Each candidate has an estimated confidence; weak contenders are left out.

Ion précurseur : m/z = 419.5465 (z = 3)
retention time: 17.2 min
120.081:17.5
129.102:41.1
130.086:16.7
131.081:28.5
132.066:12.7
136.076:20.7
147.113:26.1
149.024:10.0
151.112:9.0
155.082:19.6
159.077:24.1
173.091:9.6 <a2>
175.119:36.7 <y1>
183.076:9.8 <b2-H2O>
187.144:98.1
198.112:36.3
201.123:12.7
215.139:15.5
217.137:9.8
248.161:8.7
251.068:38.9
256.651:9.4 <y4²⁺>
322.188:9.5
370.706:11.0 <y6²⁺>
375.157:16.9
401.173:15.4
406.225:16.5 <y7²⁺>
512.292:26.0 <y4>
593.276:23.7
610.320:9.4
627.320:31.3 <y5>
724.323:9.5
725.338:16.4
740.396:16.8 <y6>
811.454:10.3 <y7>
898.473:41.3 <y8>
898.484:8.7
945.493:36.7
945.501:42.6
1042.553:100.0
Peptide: EASASALDHVTR [0.99]
PTMs: none; Molecular formula: C51H85N17O20; Calculated monoisotopic mass: 1255.6157 Da; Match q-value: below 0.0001; Protein: Exocyst complex component 3-like protein 2 (EXOC3L2, Q2M3D2); Residues: 547-558; Precursor neutral mass: 1255.618 Da; Order not fixed by the main ion series: E1-A4, H9-T11

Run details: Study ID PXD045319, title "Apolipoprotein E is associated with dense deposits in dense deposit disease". Organism of origin: Homo sapiens. Recorded for this sample: material: laser-microdissected glomeruli (FFPE kidney biopsy). The digesting enzyme was trypsin.